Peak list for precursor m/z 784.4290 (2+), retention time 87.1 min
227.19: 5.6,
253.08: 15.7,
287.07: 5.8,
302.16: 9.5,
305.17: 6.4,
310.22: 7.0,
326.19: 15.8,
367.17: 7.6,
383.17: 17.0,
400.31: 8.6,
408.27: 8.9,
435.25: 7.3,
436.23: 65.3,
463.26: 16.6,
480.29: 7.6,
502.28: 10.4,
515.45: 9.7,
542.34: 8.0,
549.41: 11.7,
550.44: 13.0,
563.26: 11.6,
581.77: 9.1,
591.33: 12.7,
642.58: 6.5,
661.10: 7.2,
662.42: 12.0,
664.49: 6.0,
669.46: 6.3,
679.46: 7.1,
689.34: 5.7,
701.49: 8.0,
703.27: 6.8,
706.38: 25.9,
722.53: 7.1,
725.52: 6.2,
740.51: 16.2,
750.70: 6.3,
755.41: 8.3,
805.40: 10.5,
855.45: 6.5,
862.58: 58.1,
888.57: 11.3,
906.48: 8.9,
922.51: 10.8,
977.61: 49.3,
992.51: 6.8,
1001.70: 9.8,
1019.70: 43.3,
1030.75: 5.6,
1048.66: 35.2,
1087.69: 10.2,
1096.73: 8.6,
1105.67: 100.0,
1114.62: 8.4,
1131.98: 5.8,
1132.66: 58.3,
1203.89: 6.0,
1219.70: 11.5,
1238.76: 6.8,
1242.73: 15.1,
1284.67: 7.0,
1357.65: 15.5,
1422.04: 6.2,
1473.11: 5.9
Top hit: PLDHGADVTLISTTK
Probability: 99%
PTMs: none
Chemical formula: C68H114N18O24
Monoisotopic mass: 1566.8253 Da
Share of listed intensity explained: 69%
Bonds covered: 11 of 14
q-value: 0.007
Protein match: plant cystathionine gamma-synthase (CGC20_15095, A0A3S7X9N0)
Position in protein: 206-220
Organism: Leishmania donovani
Measured neutral mass: 1566.843 Da
Marked peaks: 1105.67: y(11); 436.23: y(4); 1132.66: b(11); 862.58: y(8); 977.61: y(9); 1019.70: b(10); 1048.66: y(10); 706.38: b(7); 463.26: b(4); 326.19: b(3); 1357.65: y(13); 1242.73: y(12); 591.33: b(6); 662.42: y(6); 549.41: y(5); 563.26: a(6); 1219.70: b(12); 888.57: b(9)-H2O; 805.40: b(8); 502.28: b(5)-H2O; 1087.69: y(11)-H2O; 906.48: b(9); 1114.62: b(11)-H2O; 480.29: y(9)-H2O²⁺; 435.25: a(4); 679.46: y(13)²⁺; 689.34: b(7)-NH3; 1030.75: y(10)-H2O

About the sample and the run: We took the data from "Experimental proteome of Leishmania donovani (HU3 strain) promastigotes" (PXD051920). Organism: Leishmania donovani. Deep proteome profiling of Leishmania donovani HU3 promastigotes used for proteogenomic re-annotation of the genome, including new protein-coding genes, N-terminal extensions and post-translational modifications. A single cultured sample was digested by different procedures (S-Trap or in-gel, trypsin or chymotrypsin) and analysed by LC-MS/MS; there are no experimental groups. Recorded for this sample: strain: HU3; material: promastigote cells; time: mid-logarithmic growth phase; medium: RPMI with 10% fetal bovine serum and hemin. Peptides were generated by digestion with trypsin. Data were collected on LTQ Orbitrap Velos. Fragments were measured at unit resolution, so match them within 0.5 m/z.